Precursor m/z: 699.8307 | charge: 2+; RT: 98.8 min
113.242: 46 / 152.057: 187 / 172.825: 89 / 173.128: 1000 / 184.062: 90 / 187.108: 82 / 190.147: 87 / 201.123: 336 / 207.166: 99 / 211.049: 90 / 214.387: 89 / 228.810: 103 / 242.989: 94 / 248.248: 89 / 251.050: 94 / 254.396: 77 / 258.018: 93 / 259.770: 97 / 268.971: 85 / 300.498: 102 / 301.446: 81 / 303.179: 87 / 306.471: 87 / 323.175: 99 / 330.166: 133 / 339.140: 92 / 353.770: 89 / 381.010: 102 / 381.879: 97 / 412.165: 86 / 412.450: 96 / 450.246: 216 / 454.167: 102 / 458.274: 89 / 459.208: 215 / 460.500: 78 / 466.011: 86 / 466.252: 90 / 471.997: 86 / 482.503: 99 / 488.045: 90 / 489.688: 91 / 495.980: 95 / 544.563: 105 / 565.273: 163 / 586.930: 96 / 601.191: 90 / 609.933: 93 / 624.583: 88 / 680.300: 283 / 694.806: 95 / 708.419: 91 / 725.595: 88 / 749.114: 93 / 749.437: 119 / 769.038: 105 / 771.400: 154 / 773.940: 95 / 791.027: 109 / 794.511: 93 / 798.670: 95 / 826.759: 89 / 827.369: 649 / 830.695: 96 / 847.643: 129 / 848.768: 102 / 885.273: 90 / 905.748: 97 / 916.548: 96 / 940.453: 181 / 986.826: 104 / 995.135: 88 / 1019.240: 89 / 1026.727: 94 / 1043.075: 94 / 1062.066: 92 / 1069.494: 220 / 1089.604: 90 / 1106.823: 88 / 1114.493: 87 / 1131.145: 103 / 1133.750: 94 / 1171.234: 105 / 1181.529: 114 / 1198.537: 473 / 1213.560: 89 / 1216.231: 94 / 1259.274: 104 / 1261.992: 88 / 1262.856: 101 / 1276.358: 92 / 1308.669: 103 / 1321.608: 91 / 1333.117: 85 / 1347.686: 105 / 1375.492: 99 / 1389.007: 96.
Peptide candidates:
#1 TVEEIFDDFQR (0.99)
Modifications: none | Chemical formula: C62H91N15O22 | Calculated mass: 1397.6463 Da | Precursor error: +0.4 ppm | Intensity explained: 33% | Measured neutral mass: 1397.647 Da | Stretches of unproven order: T1-V2, Q10-R11
What each peak is:
173.128 → a2
201.123 → b2
303.179 → y2
330.166 → b3
450.246 → y3
459.208 → b4
565.273 → y4
680.300 → y5
827.369 → y6
940.453 → y7
1069.494 → y8
1198.537 → y9

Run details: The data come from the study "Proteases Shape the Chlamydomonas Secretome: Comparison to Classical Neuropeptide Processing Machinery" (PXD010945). This sample is of Chlamydomonas reinhardtii origin. Experimental condition: material: soluble secretome of mating gametes; extract: SDS-PAGE gel slice, tryptic digest. The protease here was trypsin. The peptides were measured on Orbitrap Fusion.